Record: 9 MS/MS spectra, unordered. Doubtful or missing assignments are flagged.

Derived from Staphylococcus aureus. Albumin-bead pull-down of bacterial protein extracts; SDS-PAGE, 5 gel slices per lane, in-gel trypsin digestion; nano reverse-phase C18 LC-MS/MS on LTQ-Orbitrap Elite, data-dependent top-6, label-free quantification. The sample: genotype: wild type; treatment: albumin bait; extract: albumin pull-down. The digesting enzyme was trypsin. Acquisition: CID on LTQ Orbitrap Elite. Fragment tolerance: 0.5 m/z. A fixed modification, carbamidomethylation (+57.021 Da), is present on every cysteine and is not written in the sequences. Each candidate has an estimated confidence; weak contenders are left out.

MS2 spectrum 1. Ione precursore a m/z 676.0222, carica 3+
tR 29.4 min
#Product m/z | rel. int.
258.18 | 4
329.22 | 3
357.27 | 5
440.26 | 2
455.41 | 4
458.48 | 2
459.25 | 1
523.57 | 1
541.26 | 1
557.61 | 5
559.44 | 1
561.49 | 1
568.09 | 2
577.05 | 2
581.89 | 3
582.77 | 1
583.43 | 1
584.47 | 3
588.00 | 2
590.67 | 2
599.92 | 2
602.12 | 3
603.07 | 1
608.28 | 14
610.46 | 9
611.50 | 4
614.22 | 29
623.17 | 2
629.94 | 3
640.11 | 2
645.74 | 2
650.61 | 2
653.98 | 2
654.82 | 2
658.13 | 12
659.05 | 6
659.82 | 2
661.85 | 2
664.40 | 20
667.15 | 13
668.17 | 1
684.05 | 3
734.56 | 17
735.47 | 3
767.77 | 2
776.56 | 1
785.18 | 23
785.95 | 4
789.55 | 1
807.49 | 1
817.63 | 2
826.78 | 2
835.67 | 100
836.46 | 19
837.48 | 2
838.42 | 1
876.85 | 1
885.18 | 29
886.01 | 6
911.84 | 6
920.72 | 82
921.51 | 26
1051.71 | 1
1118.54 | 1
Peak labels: [(455.41, "y8++"), (581.89, "y11++"), (610.46, "y12++"), (684.05, "y13++"), (734.56, "y14++"), (785.18, "y15++"), (835.67, "y16++"), (885.18, "y17++"), (920.72, "y18++"), (258.18, "b3"), (357.27, "b4"), (329.22, "a4"), (614.22, "y18+++ or b13-H2O++")]
Call: SVAVTTTM[+15.9949]GPGVKIDTASFK
Estimated confidence: confident
PTMs: oxidation on M8 | Formula: C88H148N22O30S | Source protein: Large ribosomal subunit protein uL1 (rplA, P66091) | Order not shown by the fragments: S1-V2, P10-V12, K13-K20

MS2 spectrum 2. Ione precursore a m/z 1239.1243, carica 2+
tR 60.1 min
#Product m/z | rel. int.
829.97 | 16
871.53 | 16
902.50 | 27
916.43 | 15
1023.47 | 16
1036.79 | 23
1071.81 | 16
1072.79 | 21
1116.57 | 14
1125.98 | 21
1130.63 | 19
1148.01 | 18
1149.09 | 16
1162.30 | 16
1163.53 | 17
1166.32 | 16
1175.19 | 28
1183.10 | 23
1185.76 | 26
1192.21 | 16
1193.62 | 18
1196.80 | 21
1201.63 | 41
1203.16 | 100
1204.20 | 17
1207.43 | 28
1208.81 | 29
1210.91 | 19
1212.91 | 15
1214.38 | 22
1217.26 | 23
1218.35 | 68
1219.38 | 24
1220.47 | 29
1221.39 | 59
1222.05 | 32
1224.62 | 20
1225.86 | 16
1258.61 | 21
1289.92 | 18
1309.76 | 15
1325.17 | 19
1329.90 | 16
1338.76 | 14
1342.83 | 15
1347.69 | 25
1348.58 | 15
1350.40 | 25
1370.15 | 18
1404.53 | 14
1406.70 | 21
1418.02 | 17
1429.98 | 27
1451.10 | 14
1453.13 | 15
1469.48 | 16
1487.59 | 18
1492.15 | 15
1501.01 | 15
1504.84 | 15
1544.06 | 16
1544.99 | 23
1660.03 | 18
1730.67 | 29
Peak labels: [(902.50, "y8"), (1072.79, "y10"), (1201.63, "y11"), (1329.90, "y12"), (829.97, "y15++"), (1036.79, "y20++"), (916.43, "b9-H2O"), (1258.61, "b12-H2O")]
Call: EYLGEGVADDVKEAVQNAVETLK
Estimated confidence: probable
PTMs: none | Formula: C107H173N27O40 | Source protein: Glutamyl-tRNA(Gln) amidotransferase subunit A (gatA, Q9RF07) | Order not shown by the fragments: E1-L3, G4-A8, D9-V11, A14-V15, Q16-K23

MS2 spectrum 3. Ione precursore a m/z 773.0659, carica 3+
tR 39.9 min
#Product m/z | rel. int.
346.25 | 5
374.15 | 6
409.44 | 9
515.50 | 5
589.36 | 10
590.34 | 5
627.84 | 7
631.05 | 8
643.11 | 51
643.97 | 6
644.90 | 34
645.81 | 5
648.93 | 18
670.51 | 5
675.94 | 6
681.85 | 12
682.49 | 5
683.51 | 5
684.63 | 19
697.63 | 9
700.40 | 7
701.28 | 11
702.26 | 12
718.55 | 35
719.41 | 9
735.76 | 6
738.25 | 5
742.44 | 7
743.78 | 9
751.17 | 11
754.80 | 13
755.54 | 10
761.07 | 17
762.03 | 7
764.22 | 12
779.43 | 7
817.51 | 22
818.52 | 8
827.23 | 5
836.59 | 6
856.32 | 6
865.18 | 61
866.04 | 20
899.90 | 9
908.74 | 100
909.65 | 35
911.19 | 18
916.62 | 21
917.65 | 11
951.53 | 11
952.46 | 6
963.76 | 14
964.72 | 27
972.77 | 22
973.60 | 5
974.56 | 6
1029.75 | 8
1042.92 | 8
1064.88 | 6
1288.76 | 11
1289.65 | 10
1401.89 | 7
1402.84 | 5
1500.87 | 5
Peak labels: [(718.55, "y7"), (817.51, "y8"), (409.44, "y8++"), (916.62, "y9"), (1029.75, "y10"), (515.50, "y10++"), (697.63, "y13++"), (836.59, "y15++"), (865.18, "y16++"), (908.74, "y17++"), (972.77, "y18++"), (648.93, "y18+++"), (681.85, "y19+++"), (374.15, "b3"), (589.36, "b5"), (1288.76, "b11"), (644.90, "b11++"), (1401.89, "b12"), (1500.87, "b13"), (751.17, "b13++"), (1042.92, "b19++"), (700.40, "y7-H2O"), (963.76, "y18-H2O++"), (346.25, "a3"), (701.28, "b12++ or y7-NH3"), (719.41, "y7 isotope"), (818.52, "y8 isotope"), (917.65, "y9 isotope"), (1289.65, "b11 isotope"), (1402.84, "b12 isotope")]
Call: [-17.0265]-QYVQSGDYHNILVVGADKLSK
Estimated confidence: confident
PTMs: cyclisation to pyroglutamate on the N-terminus | Formula: C104H161N27O33 | Source protein: Beta-ketoacyl-[acyl-carrier-protein] synthase III (fabH, P68795) | Order not shown by the fragments: Q1-Y2, D7-Y8, H9-I11, G15-L19, S20-K21

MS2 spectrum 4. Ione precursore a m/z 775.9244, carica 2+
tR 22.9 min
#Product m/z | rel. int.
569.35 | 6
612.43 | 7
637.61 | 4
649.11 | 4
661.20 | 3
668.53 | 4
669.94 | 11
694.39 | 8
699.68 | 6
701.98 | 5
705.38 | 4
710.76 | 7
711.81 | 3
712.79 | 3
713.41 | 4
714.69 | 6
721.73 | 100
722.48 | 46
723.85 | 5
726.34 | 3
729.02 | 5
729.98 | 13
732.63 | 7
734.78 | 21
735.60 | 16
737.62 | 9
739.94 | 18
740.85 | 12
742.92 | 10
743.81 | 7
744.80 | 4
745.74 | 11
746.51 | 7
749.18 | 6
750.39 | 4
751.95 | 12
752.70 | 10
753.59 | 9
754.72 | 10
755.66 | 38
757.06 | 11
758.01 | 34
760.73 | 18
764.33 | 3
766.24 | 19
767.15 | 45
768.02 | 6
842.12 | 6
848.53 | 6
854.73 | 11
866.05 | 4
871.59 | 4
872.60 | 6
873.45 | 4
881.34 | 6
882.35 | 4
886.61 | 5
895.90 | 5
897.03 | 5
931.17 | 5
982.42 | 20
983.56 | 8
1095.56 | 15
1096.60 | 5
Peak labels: [(881.34, "y7"), (982.42, "y8"), (1095.56, "y9"), (669.94, "y11++"), (569.35, "b5"), (749.18, "y6-H2O"), (766.24, "b7-H2O"), (882.35, "y7 isotope"), (983.56, "y8 isotope"), (1096.60, "y9 isotope")]
Call: VIDKLTNENYTIK
Estimated confidence: confident
PTMs: none | Formula: C69H115N17O23 | Source protein: Aerobic glycerol-3-phosphate dehydrogenase (glpD, Q99UH2) | Order not shown by the fragments: V1-I2, D3-K4, N7-K13

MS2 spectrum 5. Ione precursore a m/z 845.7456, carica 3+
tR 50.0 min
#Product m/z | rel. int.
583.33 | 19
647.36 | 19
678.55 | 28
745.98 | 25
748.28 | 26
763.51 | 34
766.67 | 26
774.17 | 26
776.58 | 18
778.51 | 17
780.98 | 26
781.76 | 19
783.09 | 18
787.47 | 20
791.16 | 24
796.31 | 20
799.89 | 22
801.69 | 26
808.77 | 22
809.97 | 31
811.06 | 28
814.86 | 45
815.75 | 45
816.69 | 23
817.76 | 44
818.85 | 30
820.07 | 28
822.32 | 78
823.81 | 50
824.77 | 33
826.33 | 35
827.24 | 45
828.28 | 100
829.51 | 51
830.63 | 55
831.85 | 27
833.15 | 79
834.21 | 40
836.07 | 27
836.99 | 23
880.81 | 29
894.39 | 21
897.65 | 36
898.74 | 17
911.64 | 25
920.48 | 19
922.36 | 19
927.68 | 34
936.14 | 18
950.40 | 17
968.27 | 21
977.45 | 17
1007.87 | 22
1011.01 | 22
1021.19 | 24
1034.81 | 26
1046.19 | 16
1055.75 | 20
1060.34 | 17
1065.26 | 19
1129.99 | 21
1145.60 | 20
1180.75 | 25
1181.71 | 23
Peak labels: [(583.33, "y5"), (897.65, "y8"), (1180.75, "y11"), (894.39, "y17++"), (748.28, "b6"), (763.51, "b14++"), (920.48, "b17++"), (1145.60, "b21++"), (647.36, "y12++ or b5"), (898.74, "y8 isotope"), (1181.71, "y11 isotope")]
Call: M[+15.9949]CPIETPEGPNIGLINSLSSYAR
Estimated confidence: likely
Other candidates: M[+15.9949]CPLETPEGPNIGLINSLSSYAR, unlikely
Mass alone cannot separate the I and L versions.

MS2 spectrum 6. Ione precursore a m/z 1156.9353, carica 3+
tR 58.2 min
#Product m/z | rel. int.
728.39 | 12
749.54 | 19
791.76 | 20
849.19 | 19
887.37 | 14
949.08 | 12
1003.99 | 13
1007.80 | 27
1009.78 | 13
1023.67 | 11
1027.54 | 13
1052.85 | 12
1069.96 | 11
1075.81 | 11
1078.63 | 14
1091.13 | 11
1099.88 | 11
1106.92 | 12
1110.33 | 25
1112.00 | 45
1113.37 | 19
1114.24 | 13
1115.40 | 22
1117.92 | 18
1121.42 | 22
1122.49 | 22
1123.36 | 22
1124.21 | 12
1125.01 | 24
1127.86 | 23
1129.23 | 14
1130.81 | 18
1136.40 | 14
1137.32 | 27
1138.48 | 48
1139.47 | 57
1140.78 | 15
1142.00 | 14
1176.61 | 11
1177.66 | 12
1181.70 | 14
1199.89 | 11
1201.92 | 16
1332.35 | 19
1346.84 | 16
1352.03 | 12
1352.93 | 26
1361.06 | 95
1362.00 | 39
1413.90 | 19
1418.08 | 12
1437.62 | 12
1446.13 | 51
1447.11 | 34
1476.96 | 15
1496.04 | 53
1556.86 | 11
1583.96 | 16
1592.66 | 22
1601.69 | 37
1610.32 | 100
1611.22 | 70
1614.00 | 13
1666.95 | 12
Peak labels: [(1139.47, "y19++"), (1361.06, "y23++"), (1446.13, "y25++"), (1610.32, "y28++"), (749.54, "b7"), (887.37, "b16++"), (1027.54, "b10-NH3")]
Call: HINDVGIPVVFIINQIDKHQDDELSFSTFK
Estimated confidence: likely

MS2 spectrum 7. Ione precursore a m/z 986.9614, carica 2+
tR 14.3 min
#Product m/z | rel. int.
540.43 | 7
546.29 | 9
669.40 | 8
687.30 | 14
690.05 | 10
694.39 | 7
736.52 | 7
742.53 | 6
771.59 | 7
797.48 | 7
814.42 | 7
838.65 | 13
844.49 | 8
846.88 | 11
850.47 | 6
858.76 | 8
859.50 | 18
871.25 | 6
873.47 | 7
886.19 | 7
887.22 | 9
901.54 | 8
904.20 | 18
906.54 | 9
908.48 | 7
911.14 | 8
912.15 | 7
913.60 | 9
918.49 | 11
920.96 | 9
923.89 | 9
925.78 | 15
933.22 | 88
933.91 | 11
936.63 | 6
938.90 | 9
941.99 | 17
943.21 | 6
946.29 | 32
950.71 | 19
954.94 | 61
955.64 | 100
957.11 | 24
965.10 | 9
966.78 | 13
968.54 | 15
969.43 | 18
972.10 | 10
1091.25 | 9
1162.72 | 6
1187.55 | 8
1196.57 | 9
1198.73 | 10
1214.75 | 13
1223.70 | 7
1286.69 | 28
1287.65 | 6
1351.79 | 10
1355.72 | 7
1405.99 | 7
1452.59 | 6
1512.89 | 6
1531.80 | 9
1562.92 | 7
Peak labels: [(901.54, "y17++"), (540.43, "b6"), (1512.89, "b16"), (797.48, "y7-H2O"), (955.64, "y9-H2O"), (1531.80, "y15-NH3"), (1355.72, "a15"), (687.30, "b7 or y6"), (1286.69, "y13 or b14")]
Call: GGGRPDM[+15.9949]AQGGGTQPENISK
Estimated confidence: probable
PTMs: oxidation on M7 | Formula: C78H129N27O31S | Source protein: Alanine--tRNA ligase (alaS, P67010) | Order not shown by the fragments: R4-D6, M7-E16, N17-K20

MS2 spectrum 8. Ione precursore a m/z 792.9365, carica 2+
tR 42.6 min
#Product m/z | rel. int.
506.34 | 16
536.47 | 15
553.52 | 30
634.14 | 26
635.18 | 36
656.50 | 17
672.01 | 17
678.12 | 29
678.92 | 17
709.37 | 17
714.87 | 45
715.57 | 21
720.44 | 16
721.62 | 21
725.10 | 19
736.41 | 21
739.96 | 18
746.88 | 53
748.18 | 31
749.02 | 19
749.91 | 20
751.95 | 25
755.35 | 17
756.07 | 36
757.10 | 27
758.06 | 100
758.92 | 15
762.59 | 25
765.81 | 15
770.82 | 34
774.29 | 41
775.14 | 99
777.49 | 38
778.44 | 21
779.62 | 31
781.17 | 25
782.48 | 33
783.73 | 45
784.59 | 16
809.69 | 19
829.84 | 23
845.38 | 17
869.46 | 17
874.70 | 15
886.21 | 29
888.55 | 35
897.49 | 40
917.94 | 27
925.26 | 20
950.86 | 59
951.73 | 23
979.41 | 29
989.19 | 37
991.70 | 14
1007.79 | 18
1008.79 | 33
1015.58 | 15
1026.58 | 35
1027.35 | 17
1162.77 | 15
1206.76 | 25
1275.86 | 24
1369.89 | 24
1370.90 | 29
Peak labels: [(536.47, "y4"), (777.49, "y6"), (991.70, "y8"), (1206.76, "y10"), (1369.89, "y11"), (709.37, "b6"), (1162.77, "b10"), (1275.86, "b11"), (783.73, "precursor-H2O++"), (778.44, "y6 isotope")]
Call: SKYSQDVLQLLYK
Estimated confidence: probable
PTMs: none | Formula: C73H117N17O22 | Order not shown by the fragments: S1-K2, S4-Q5, L8-Q9, Y12-K13

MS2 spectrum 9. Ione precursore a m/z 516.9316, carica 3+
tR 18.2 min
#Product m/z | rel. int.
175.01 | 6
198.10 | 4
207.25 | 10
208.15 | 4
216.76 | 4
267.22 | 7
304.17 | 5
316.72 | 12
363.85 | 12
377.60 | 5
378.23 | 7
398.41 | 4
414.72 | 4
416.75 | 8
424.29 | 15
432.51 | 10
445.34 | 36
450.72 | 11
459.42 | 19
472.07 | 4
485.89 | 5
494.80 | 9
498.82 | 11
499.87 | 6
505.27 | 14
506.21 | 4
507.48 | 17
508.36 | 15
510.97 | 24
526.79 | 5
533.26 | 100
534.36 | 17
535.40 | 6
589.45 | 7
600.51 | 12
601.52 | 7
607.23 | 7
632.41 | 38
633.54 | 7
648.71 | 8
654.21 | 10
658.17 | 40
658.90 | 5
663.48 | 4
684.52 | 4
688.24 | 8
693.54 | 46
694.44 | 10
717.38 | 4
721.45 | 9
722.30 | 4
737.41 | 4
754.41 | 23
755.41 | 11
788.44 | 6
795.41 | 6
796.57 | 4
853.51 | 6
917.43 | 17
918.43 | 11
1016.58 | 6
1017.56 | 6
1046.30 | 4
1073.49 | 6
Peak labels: [(304.17, "y2"), (216.76, "y3++"), (533.26, "y4"), (267.22, "y4++"), (632.41, "y5"), (316.72, "y5++"), (795.41, "y6"), (398.41, "y6++"), (600.51, "y9++"), (658.17, "y10++"), (693.54, "y11++"), (607.23, "b5"), (754.41, "b6"), (917.43, "b7"), (459.42, "b7++"), (1016.58, "b8"), (737.41, "b6-NH3"), (510.97, "precursor-H2O+++"), (534.36, "y4 isotope"), (633.54, "y5 isotope"), (755.41, "b6 isotope"), (796.57, "y6 isotope"), (918.43, "b7 isotope")]
Call: YADRTFYVTKER
Estimated confidence: confident
PTMs: none | Formula: C70H105N19O21 | Order not shown by the fragments: R4-T5, E11-R12